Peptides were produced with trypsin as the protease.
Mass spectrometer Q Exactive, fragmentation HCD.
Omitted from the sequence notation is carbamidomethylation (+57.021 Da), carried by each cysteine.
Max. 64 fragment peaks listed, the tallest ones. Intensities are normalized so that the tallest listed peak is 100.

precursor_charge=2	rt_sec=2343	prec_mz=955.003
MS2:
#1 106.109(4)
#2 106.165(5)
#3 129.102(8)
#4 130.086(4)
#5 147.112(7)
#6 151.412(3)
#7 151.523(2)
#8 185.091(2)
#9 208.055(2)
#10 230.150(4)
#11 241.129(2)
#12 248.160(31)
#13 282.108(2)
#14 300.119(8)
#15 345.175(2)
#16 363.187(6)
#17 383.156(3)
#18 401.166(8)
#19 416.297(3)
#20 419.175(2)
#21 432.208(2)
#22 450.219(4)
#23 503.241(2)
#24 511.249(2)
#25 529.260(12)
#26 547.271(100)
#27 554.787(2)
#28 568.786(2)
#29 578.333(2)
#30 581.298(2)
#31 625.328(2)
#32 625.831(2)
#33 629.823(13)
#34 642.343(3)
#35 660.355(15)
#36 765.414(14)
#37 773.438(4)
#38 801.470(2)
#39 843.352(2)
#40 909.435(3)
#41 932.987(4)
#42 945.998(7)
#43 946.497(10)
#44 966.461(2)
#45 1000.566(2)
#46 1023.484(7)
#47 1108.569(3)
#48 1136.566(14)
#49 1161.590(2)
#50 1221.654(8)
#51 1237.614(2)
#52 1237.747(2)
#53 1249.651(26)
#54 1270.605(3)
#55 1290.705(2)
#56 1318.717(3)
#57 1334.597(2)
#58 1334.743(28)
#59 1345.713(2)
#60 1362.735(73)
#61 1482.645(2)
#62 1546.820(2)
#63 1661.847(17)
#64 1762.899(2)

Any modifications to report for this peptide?
The answer is no.

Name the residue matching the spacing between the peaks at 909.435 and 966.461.
Gap of 57.026 observed, consistent with residue mass 57.021 for glycine (G).

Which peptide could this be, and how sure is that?
TRTFNTSTGGLLLPSDTK
Probability: 99%

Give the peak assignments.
{"y1": 147.11, "y2": 248.16, "y3": 363.19, "y4": 450.22, "y5": 547.27, "y6": 660.36, "y7": 773.44, "y10": 1000.57, "b8": 909.44, "b9": 966.46, "b10": 1023.48, "b11": 1136.57, "b11 2+": 568.79, "b12": 1249.65, "b12 2+": 625.33, "b13": 1362.74, "b15": 1546.82, "b16": 1661.85, "b17": 1762.90, "y1-H2O": 129.10, "y1-NH3": 130.09, "y2-H2O": 230.15, "y3-H2O": 345.18, "y4-H2O": 432.21, "y5-H2O": 529.26, "y6-H2O": 642.34, "b2-NH3": 241.13, "b10-H2O 2+": 503.24, "b13-NH3": 1345.71, "a11": 1108.57, "a12": 1221.65, "a13": 1334.74, "precursor-H2O 2+": 946.00, "precursor-NH3 2+": 946.50, "internal PS": 185.09, "internal PSD-H2O": 282.11, "internal PSD": 300.12, "internal PSDT": 401.17, "b12 2+ iso1": 625.83}

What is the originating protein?
X-ray repair cross-complementing protein 6 (XRCC6, P12956), residues 300 to 317.

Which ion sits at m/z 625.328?
For m/z 625.328, the assignment is b12 2+: the first 12 residues (TRTFNTSTGGLL), charge 2+.